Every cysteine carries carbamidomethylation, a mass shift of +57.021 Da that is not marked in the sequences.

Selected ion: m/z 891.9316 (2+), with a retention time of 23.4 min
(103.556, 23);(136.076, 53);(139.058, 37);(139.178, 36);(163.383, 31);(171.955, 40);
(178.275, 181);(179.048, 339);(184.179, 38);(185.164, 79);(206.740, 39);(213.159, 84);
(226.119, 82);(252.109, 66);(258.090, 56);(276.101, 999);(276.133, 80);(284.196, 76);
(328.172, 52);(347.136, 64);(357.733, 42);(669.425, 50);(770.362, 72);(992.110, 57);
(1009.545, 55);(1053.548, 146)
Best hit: VLALYNQHNPGASAAPC - fairly confident
Mods: only the fixed ones; Elemental formula: C77H119N23O24S; Calculated monoisotopic mass: 1781.8519 Da; Intensity explained: 71%; Cleavages seen: 6 of 16; Organism: Homo sapiens; Observed mass: 1781.849 Da; Termini: one end was not made by the enzyme
Ion assignments: y1 +C (179.048); y2 +P (276.101); y3 +A (347.136); b2 +VL (213.159); b3 +A (284.196); b9 (1053.548); y2-H2O (258.090); a2 (185.164); internal-PGA (226.119); internal-HN (252.109); Y immonium (136.076)

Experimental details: Sample source (organism): Homo sapiens. Conditions of this sample: material: conditioned medium; strain: follower subpopulation. enzyme=trypsin. Instrument: Thermo Orbitrap Fusion Lumos Tribrid; fragmentation: HCD.